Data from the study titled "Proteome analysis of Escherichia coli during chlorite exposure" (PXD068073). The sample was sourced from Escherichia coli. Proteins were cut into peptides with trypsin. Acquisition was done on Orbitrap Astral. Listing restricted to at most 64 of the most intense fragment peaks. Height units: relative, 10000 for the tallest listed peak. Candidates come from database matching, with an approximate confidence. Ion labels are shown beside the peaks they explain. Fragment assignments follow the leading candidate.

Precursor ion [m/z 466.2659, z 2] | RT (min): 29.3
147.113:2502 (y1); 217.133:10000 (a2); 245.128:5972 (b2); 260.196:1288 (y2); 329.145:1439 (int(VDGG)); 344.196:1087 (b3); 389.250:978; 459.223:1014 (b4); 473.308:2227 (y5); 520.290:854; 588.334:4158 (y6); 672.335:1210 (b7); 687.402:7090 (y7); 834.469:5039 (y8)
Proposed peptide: PFVDGGVIK
Est. probability: 0.99
PTMs: none | Elemental formula: C44H70N10O12 | Calculated monoisotopic mass: 930.5175 Da | Bonds covered: 6 of 8 | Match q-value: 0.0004 | Protein match: Large ribosomal subunit protein bL21 (rplU, P0AG49) | Location: 52-60 | Taxon: Escherichia coli | Precursor neutral mass: 930.517 Da